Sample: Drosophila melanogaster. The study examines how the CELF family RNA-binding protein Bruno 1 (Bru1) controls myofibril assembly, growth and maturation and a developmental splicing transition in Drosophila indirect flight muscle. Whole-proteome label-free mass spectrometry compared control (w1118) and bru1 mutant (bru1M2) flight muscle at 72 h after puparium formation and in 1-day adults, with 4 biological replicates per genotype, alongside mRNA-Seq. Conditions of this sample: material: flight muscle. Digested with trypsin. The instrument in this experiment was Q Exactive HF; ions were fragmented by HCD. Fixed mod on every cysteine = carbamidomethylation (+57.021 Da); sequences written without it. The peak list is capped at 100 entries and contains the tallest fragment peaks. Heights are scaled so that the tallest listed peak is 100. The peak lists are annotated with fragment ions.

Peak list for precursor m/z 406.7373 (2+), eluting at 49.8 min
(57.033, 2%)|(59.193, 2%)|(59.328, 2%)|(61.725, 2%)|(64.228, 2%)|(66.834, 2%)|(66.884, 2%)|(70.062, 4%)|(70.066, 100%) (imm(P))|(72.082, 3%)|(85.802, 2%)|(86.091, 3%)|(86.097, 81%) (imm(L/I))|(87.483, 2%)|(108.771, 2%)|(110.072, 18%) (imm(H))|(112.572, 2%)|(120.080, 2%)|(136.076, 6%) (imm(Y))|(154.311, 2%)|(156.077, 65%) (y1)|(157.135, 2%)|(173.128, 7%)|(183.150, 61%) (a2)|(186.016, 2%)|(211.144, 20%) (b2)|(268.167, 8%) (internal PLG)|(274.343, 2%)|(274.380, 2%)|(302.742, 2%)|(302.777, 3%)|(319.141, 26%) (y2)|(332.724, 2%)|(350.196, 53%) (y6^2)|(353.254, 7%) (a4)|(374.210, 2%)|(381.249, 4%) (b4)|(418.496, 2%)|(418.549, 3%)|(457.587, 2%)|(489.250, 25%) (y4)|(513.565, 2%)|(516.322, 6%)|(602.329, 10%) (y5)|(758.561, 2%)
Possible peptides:
1. LPLGLYH	firm
Mods: none; Formula: C40H61N9O9; Precursor mass error: +1.0 ppm; Matched intensity: 86%; Precursor neutral mass: 811.460 Da